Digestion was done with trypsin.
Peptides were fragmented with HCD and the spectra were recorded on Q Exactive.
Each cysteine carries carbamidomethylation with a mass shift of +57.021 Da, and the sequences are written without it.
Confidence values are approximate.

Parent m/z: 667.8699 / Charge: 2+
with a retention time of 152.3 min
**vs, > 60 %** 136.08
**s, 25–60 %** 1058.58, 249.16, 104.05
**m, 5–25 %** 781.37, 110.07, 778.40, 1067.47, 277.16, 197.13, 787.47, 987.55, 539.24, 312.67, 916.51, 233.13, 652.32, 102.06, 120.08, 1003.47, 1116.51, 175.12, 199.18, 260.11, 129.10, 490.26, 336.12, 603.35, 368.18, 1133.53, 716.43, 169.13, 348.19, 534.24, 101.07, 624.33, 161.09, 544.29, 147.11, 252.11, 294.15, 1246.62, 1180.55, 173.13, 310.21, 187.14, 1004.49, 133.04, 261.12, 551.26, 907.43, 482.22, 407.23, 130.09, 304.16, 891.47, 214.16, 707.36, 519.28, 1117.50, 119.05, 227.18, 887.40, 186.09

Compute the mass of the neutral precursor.
(m/z − 1.00728) × 2 = 1333.725 Da.

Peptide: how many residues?
Residue count: 12.

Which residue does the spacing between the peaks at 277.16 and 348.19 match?
The distance between the peaks is 71.03, which fits the residue mass of alanine (A), 71.04.

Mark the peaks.
175.12 = y1, 490.26 = y4, 603.35 = y5, 716.43 = y6, 787.47 = y7, 916.51 = y8, 987.55 = y9, 1058.58 = y10, 277.16 = b2, 348.19 = b3, 249.16 = a2, 102.06 = imm(E), 136.08 = imm(Y)

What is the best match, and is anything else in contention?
{"LYAAEALISLDR": 0.99}